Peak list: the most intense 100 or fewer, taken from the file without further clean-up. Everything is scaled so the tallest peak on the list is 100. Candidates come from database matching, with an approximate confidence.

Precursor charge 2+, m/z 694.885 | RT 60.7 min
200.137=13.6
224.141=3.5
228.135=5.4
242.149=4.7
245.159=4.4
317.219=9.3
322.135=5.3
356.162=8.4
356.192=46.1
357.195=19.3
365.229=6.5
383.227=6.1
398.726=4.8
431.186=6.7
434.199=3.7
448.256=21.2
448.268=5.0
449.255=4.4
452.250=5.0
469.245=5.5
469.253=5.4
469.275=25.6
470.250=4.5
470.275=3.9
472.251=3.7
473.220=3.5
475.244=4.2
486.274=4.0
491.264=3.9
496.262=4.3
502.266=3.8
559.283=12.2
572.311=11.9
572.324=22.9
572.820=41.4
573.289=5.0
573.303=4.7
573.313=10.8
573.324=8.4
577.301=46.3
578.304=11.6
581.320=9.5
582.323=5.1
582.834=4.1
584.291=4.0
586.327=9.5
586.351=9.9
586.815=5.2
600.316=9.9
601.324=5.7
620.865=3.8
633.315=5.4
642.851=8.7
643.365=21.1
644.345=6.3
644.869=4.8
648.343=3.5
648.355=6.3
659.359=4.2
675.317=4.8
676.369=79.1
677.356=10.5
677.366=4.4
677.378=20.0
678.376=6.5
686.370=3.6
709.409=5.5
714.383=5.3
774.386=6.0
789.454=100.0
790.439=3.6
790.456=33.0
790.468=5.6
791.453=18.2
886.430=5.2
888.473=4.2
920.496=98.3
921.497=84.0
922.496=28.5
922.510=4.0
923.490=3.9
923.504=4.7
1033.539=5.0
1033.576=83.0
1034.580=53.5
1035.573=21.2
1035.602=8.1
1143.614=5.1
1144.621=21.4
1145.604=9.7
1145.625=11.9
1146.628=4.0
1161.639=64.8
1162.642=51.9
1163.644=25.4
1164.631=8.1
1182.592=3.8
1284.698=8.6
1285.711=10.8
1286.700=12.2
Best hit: NIQLMIVEMGLK
ID confidence: near certain
Next best: -
Modifications: none
Molecular formula: C61H109N15O17S2
Calculated monoisotopic mass: 1387.7567 Da
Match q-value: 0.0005
Source protein: Crotonobetainyl-CoA reductase (NEF87_003131, A0ABY6HW85)
Protein positions: 415-426
Precursor neutral mass: 1387.755 Da
Residues the ladder does not order: N1-I2, G10-K12
Ions assigned: a2+ (200.137), b2+ (228.135), int(IQ) (242.149), y3+ (317.219), b3+ (356.192), b3+ isotope (357.195), y4+ (448.256), b4-NH3+ (452.250), b4+ (469.275), b4+ isotope (470.275), int(IQLM) (486.274), y5-H2O+ (559.283), y10-H2O++ (572.311), a5+ (572.324), y5+ (577.301), y5+ isotope (578.304), y10++ (581.320), b5+ (600.316), b5+ isotope (601.324), y6+ (676.369), y6+ isotope (677.366), y6+ isotope (677.378), y6+ 2nd isotope (678.376), precursor-NH3++ (686.370), y7+ (789.454), y7+ isotope (790.456), y7+ 2nd isotope (791.453), y8+ (920.496), y8+ isotope (921.497), y8+ 2nd isotope (922.496), y8+ 3rd isotope (923.504), y9+ (1033.576), y9+ isotope (1034.580), y10-H2O+ (1143.614), y10-NH3+ (1144.621), y10-NH3+ isotope (1145.625), y10-NH3+ 2nd isotope (1146.628), y10+ (1161.639), y10+ isotope (1162.642), y10+ 2nd isotope (1163.644)

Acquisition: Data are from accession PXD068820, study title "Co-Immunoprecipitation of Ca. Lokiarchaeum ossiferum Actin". Sample species: Candidatus Lokiarchaeum ossiferum. Sample details: material: formaldehyde-crosslinked cell lysate; treatment: IgG beads (control); extract: immunoprecipitation, on-bead digest. enzyme=trypsin. Acquired on timsTOF HT.